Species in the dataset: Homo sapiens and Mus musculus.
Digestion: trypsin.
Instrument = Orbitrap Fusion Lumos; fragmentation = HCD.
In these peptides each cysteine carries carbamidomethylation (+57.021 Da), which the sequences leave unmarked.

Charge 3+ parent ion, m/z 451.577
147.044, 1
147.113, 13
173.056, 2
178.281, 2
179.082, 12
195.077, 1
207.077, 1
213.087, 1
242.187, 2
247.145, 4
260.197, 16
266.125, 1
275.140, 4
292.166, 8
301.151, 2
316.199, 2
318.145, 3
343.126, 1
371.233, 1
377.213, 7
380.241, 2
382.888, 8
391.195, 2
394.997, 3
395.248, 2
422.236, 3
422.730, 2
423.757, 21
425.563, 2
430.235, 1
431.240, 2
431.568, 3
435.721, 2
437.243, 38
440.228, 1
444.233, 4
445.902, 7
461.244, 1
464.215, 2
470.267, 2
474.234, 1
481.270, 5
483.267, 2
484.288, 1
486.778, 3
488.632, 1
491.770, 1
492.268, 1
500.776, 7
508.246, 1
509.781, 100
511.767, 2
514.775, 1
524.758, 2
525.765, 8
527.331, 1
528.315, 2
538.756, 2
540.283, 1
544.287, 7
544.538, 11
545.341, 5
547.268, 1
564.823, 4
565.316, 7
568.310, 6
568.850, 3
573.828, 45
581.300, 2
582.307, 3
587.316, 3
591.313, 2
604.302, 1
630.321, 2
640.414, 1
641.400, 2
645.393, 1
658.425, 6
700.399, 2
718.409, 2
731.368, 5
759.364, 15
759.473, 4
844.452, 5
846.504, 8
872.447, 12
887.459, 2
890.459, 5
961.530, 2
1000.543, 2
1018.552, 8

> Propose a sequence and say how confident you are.
(+43.01)-YKGDSTIRELK (confidence 0.85); alternatively something unlisted (confidence 0.15)

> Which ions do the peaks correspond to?
y_1 (147.113) | int GD (173.056) | a_1 (179.082) | b_1 (207.077) | y_2-18 (242.187) | y_2 (260.197) | int KGD (301.151) | b_2-17 (318.145) | y_3-18 (371.233) | y_6(2+) (380.241) | y_10(3+) (382.888) | y_7(2+) (423.757) | parent-17(3+) (445.902) | b_8-17(2+) (474.234) | y_8(2+) (481.270) | y_9-18(2+) (500.776) | y_9(2+) (509.781) | y_4-18 (527.331) | y_4-17 (528.315) | b_9-17(2+) (538.756) | y_4 (545.341) | b_9(2+) (547.268) | y_10-18(2+) (564.823) | y_10-17(2+) (565.316) | y_10(2+) (573.828) | y_5-18 (640.414) | y_5-17 (641.400) | y_5 (658.425) | y_6 (759.473) | y_7 (846.504) | y_8 (961.530) | y_9-18 (1000.543) | y_9 (1018.552)